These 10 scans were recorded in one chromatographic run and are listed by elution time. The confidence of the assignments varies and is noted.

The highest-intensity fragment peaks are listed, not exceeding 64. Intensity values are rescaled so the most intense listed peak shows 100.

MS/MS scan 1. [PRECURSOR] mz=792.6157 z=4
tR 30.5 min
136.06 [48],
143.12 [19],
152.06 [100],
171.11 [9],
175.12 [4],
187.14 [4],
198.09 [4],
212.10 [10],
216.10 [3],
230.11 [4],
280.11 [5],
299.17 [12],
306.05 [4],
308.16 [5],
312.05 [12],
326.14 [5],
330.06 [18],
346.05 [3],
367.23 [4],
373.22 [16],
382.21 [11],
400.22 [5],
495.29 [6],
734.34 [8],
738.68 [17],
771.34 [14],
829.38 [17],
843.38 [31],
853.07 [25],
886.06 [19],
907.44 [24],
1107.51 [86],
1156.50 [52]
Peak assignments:
175.12 → y1 +R
373.22 → y3 +PT
1156.50 → y20^2
771.34 → y20^3
171.11 → b2 +AV
299.17 → b3 +Q
400.22 → b4 +T
843.38 → y15-98^2
907.44 → y16-98^2
1107.51 → y20-98^2
382.21 → b4-18
495.29 → b5-18
143.12 → a2
198.09 → internal-SQ-18
212.10 → internal-QT-18
216.10 → internal-SQ
230.11 → internal-QT
Candidate peptides:
* AVQTLAGSQPTSDKPSQRPSESTNC[+57.0215]S[+79.9663]PTR, 0.25
* AVQTLAGSQPTSDKPSQRPSES[+79.9663]TNC[+57.0215]SPTR, 0.25
* AVQTLAGSQPTSDKPSQRPS[+79.9663]ESTNC[+57.0215]SPTR, 0.15
* AVQTLAGSQPTSDKPS[+79.9663]QRPSESTNC[+57.0215]SPTR, 0.15
Localization is not certain.
Precursor neutral mass: 3166.434 Da

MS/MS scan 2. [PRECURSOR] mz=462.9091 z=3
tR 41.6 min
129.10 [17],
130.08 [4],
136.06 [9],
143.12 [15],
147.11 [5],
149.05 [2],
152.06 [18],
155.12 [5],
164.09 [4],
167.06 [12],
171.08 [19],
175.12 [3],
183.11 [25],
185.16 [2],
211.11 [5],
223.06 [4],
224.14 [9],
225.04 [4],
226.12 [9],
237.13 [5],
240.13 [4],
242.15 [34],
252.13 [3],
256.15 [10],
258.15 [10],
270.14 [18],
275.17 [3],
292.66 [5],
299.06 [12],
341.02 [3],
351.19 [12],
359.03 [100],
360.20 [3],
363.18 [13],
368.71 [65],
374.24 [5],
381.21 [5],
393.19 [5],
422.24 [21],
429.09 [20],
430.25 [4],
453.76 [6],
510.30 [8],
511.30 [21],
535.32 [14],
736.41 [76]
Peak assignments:
147.11 → y1 +K
275.17 → y2 +Q
374.24 → y3 +V
511.30 → y4 +H
256.15 → y4^2
736.41 → y6 +PQ
368.71 → y6^2
453.76 → y8^2 +GL
510.30 → y9^2 +L
129.10 → y1-18
130.08 → y1-17
258.15 → y2-17
171.08 → b2-98
270.14 → b3-98
430.25 → prec-98^3
363.18 → internal-PQH
Candidate peptides:
* ST[+79.9663]VLGLPQHVQK, 0.50
* S[+79.9663]TVLGLPQHVQK, 0.45
Localization is not certain.
Protein: NHS-like protein 3 (NHSL3, Q9P206) | Residues: 161-172 | Precursor neutral mass: 1385.705 Da

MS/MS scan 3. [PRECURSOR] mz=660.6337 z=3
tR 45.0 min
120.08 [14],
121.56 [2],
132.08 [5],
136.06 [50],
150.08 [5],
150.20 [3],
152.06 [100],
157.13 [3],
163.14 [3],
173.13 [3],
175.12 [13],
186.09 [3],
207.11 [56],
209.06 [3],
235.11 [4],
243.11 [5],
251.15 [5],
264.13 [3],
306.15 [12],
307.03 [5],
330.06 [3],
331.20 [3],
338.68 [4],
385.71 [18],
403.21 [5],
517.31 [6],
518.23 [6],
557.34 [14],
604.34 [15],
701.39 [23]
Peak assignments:
175.12 → y1 +R
517.31 → y4 +TQL
604.34 → y5 +S
701.39 → y6 +P
235.11 → b2 +SF
403.21 → b4 +PA
385.71 → y7-98^2
207.11 → a2
306.15 → internal-PAH
120.08 → immonium F
Candidate peptides:
* SFPAHLAADSDS[+79.9663]PSTQLR, 0.80
* SFPAHLAADS[+79.9663]DSPSTQLR, 0.05
Localization is not certain.
Protein: Ribosomal protein S6 kinase delta-1 (RPS6KC1, Q96S38) | Residues: 549-566 | Precursor neutral mass: 1978.879 Da

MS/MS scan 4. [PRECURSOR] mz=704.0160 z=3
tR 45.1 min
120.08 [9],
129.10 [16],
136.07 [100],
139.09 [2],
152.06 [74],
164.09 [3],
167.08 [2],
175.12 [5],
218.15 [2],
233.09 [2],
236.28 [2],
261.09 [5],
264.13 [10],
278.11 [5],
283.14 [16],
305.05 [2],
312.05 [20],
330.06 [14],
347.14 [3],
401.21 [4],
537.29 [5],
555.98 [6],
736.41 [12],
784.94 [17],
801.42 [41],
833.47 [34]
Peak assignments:
175.12 → y1 +R
801.42 → y7
401.21 → y7^2
736.41 → y13^2
784.94 → y14^2 +P
833.47 → y15^2 +P
555.98 → y15^3
278.11 → b2 +YN
261.09 → b2-17
347.14 → b3-98
Candidate peptides:
* YNS[+79.9663]PPTQLSLKPNSQSLR, 0.90
Modifications: phosphorylation on S3 | Precursor error: +0.3 ppm | Protein: DENN domain-containing protein 2B (DENND2B, P78524) | Residues: 537-554 | Precursor neutral mass: 2109.026 Da | Residues the ladder does not order: Y1-N2, T6-K11, P12-L17

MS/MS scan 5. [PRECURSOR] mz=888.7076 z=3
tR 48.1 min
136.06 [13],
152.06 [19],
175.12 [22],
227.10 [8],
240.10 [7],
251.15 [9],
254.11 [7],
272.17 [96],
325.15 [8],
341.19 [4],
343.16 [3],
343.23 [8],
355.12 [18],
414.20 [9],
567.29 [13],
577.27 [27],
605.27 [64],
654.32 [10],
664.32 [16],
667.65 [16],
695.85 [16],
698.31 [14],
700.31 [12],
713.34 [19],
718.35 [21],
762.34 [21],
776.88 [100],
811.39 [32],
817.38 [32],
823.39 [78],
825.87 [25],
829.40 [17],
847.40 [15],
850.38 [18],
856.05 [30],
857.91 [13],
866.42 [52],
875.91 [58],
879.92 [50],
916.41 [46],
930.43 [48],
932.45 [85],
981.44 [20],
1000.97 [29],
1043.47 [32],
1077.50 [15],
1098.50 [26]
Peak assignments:
175.12 → y1 +R
272.17 → y2 +P
825.87 → y13^2
240.10 → b2 +[-17.0265]-QQ
355.12 → b3 +D
605.27 → b5 +LH
718.35 → b6 +L
847.40 → b7 +E
698.31 → b11^2
762.34 → b12^2 +Q
341.19 → y3-98
567.29 → y5-98
654.32 → y6-98
817.38 → y7-98
1043.47 → y9-98
664.32 → y11-98^2
776.88 → y13-98^2
981.44 → y16-98^2
916.41 → b8-98
713.34 → b12-98^2
577.27 → a5
856.05 → prec-98^3
227.10 → internal-PE
251.15 → internal-LH
Candidate peptides:
* [-17.0265]-QQDLHLES[+79.9663]PQRQPEYSPES[+79.9663]PR, 0.90
* [-17.0265]-QQDLHLES[+79.9663]PQRQPEYS[+79.9663]PESPR, 0.05
Localization is not certain.
Modifications: cyclisation to pyroglutamate on the N-terminus, phosphorylation on S8 and phosphorylation on S19 | Precursor error: -1.7 ppm | Protein: Coiled-coil domain-containing protein 86 (CCDC86, Q9H6F5) | Residues: 95-115 | Precursor neutral mass: 2663.101 Da | Residues the ladder does not order: Q1-Q2, L4-H5, P9-R11, P13-S19

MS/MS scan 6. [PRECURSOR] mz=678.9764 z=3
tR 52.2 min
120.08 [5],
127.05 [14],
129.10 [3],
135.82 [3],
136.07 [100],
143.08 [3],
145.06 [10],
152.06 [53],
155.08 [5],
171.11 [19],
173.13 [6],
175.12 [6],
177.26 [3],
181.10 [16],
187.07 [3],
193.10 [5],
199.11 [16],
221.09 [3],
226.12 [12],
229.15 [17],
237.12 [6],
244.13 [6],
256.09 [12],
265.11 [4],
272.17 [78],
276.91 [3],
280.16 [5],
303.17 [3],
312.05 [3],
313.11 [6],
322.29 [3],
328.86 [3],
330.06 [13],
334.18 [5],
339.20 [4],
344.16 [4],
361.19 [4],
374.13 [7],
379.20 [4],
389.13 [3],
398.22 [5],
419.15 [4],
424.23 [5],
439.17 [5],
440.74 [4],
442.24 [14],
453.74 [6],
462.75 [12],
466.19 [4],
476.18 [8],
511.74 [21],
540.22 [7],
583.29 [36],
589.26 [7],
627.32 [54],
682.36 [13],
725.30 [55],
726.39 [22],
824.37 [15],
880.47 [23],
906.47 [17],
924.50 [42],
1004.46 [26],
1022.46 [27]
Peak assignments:
175.12 → y1 +R
272.17 → y2 +P
439.17 → y3 +S[+79.9663]
540.22 → y4 +T
725.30 → y6 +GQ
824.37 → y7 +V
1022.46 → y9 +PT
511.74 → y9^2
145.06 → b2 +GS
442.24 → y4-98
627.32 → y6-98
726.39 → y7-98
924.50 → y9-98
1004.46 → y9-18
462.75 → y9-98^2
127.05 → b2-18
256.09 → b3-18
313.11 → b4-18
476.18 → b5-18
589.26 → b6-18
143.08 → internal-AA
171.11 → internal-PT-28
181.10 → internal-PT-18
187.07 → internal-EG
193.10 → internal-GY-28
199.11 → internal-PT
221.09 → internal-GY
226.12 → internal-AAT-18
244.13 → internal-AAT
334.18 → internal-GYL
136.07 → immonium Y
Candidate peptides:
* GSEGYLAATYPTVGQTS[+79.9663]PR, 0.90
Modifications: phosphorylation on S17 | Precursor error: -1.1 ppm | Protein: Neurofibromin (NF1, P21359) | Residues: 2499-2517 | Precursor neutral mass: 2033.907 Da | Residues the ladder does not order: G1-S2, E3-Y10, P11-T12, G14-Q15

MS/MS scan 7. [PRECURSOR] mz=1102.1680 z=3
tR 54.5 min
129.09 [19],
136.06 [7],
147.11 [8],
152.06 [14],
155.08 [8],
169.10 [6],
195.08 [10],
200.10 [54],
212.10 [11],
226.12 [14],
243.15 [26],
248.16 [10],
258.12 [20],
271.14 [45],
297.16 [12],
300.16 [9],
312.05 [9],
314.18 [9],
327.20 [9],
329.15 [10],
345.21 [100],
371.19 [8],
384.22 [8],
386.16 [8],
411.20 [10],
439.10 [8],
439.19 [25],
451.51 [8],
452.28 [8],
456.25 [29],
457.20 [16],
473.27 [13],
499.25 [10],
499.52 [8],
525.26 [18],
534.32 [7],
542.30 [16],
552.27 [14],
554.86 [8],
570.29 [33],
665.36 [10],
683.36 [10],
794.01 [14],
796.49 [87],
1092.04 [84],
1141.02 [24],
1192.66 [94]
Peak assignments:
147.11 → y1 +K
248.16 → y2 +T
345.21 → y3 +P
473.27 → y4 +Q
796.49 → y7 +PLL
1192.66 → y12
1141.02 → y22^2
200.10 → b3 +GAA
271.14 → b4 +A
457.20 → b6 +AD
570.29 → b7 +L
683.36 → b8 +L
327.20 → y3-18
456.25 → y4-17
1092.04 → y22-98^2
439.19 → b6-18
552.27 → b7-18
665.36 → b8-18
243.15 → a4
155.08 → internal-PG
212.10 → internal-PGG
226.12 → internal-QP
300.16 → internal-ADL
329.15 → internal-AAAD
371.19 → internal-AADL
452.28 → internal-QPLL
Candidate peptides:
* GAAAADLLSSS[+79.9663]PESQHGGTQS[+79.9663]PGGGQPLLQPTK, 0.50
* GAAAADLLS[+79.9663]SSPESQHGGTQS[+79.9663]PGGGQPLLQPTK, 0.10
* GAAAADLLSS[+79.9663]SPESQHGGTQS[+79.9663]PGGGQPLLQPTK, 0.10
* GAAAADLLSSS[+79.9663]PESQHGGT[+79.9663]QSPGGGQPLLQPTK, 0.05
Localization is not certain.
Precursor neutral mass: 3303.482 Da

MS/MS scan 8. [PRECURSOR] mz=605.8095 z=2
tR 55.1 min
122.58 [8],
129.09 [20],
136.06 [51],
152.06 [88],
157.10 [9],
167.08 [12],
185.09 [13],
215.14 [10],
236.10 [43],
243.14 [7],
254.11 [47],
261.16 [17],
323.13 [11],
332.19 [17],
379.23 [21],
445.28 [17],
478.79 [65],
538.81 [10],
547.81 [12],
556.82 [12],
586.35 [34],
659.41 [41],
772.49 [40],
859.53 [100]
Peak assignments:
261.16 → y3 +GGK
332.19 → y4 +A
445.28 → y5 +L
659.41 → y7 +TI
772.49 → y8 +L
859.53 → y9 +S
478.79 → y10^2 +P
254.11 → b3-98
556.82 → prec-98^2
157.10 → internal-PS-28
167.08 → internal-PS-18
185.09 → internal-PS
215.14 → internal-LT
Candidate peptides:
* SS[+79.9663]PSLTILAGGK, 0.80
* S[+79.9663]SPSLTILAGGK, 0.20
Localization is not certain.
Protein: Delta-1-pyrroline-5-carboxylate dehydrogenase, mitochondrial (ALDH4A1, P30038) | Residues: 409-420 | Precursor neutral mass: 1209.604 Da

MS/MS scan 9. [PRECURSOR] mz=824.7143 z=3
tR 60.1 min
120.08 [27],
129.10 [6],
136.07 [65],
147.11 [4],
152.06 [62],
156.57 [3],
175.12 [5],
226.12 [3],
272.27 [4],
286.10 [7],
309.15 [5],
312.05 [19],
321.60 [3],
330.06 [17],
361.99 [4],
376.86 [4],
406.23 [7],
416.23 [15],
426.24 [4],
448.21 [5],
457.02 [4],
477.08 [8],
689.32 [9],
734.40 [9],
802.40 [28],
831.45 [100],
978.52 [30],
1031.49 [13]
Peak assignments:
147.11 → y1 +K
406.23 → y4 +STA
734.40 → y7 +SLQ
831.45 → y8 +P
416.23 → y8^2
978.52 → y9 +F
129.10 → y1-18
309.15 → b3-98
689.32 → b7-98
802.40 → b8-98
226.12 → internal-PQ
120.08 → immonium F
Candidate peptides:
* T[+79.9663]PQGPPEIYSDTQFPSLQSTAK, 0.80
Precursor neutral mass: 2471.121 Da

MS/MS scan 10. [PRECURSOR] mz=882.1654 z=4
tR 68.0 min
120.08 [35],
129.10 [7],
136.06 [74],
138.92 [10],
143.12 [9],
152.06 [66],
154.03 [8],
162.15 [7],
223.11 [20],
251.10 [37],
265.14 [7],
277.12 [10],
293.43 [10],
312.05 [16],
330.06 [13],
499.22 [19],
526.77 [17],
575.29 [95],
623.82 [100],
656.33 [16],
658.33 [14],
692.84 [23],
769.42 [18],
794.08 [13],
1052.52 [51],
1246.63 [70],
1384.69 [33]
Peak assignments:
656.33 → y5
769.42 → y6 +L
1052.52 → y9 +PAD
526.77 → y9^2
575.29 → y10^2 +P
1246.63 → y11 +P
623.82 → y11^2
251.10 → b2 +SY
658.33 → y12-98^2
223.11 → a2
277.12 → internal-FE
120.08 → immonium F
Candidate peptides:
* SYIEGYVPSQADVAVFEAVSS[+79.9663]PPPADLC[+57.0215]HALR, 0.55
Precursor neutral mass: 3524.632 Da

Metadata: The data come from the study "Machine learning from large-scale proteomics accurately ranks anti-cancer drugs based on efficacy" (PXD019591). Sample species: Homo sapiens. The sample: material: cancer cell line. Proteins were digested with trypsin. The experiment used Q Exactive Plus as its mass spectrometer.